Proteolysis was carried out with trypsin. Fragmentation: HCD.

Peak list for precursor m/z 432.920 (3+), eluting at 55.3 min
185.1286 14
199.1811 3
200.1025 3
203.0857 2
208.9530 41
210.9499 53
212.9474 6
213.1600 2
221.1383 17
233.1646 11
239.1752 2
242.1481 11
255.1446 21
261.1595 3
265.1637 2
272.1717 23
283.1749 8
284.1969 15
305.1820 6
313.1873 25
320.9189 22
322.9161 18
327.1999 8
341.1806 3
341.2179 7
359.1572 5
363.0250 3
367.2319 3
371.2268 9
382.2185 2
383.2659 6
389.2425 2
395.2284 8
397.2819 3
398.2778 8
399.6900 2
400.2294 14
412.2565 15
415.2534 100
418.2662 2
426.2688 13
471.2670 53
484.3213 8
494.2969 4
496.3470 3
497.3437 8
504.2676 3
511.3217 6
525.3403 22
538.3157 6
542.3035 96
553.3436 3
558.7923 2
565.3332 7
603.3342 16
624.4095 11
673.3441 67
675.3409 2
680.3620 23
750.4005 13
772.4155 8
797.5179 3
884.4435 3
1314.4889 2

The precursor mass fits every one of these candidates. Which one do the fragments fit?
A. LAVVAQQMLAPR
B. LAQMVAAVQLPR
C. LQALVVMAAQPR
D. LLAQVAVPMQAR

Selected: C, LQALVVMAAQPR. Looking at matched b and y ions, we get 4 for A, 3 for B, 11 for C and 3 for D.

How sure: very high
Identified fragments:
mz,ion
185.13,int(AL)
200.10,int(QA)
203.09,int(MA)
213.16,int(LV)
242.15,b2
255.14,y2-NH3
272.17,y2
284.20,int(ALV)
313.19,b3
382.22,y3-H2O
383.27,int(ALVV)
395.23,y11 3+
398.28,a4
400.23,y3
412.26,int(QALV)
426.27,b4
471.27,y4
497.34,a5
525.34,b5
542.30,y5
624.41,b6
673.34,y6
772.42,y7